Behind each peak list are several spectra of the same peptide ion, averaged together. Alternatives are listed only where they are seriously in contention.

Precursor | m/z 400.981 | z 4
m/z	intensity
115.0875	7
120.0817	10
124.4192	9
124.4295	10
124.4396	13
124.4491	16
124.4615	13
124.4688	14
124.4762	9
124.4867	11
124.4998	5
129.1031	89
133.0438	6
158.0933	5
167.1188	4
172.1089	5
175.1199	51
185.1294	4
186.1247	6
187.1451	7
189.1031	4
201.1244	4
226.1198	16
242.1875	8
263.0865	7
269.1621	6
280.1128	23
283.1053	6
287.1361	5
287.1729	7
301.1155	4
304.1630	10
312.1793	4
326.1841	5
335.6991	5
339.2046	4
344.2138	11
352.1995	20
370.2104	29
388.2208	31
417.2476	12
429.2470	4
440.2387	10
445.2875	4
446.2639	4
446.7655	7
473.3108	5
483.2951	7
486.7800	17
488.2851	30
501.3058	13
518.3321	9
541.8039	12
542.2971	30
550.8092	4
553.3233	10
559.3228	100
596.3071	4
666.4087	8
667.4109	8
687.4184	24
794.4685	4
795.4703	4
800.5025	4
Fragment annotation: 158.0933 y1-NH3, 175.1199 y1, 185.1294 int AI, 186.1247 b2, 242.1875 int LK, 269.1621 b3-H2O, 287.1361 y2-NH3, 287.1729 b3, 301.1155 int QGD, 304.1630 y2, 335.6991 y6-NH3 2+, 344.2138 y6 2+, 370.2104 b4-H2O, 388.2208 b4, 417.2476 y3, 473.3108 a5, 483.2951 b5-H2O, 486.7800 y9 2+, 488.2851 y4, 501.3058 b5, 541.8039 y10-H2O 2+, 542.2971 y5-NH3, 550.8092 y10 2+, 559.3228 y5, 687.4184 y6, 800.5025 y7
Likeliest peptide: KGTTLQGDLKAAIER (99%)
Theoretical neutral mass: 1599.8944 Da; Share of listed intensity explained: 52%; Protein: Superoxide dismutase [Mn] (sodA, P00448); Position in protein: 91-105; Order not fixed by the main ion series: K1-G2, G7-D8

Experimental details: Taxonomy: Escherichia coli. The peptide ions were fragmented by HCD.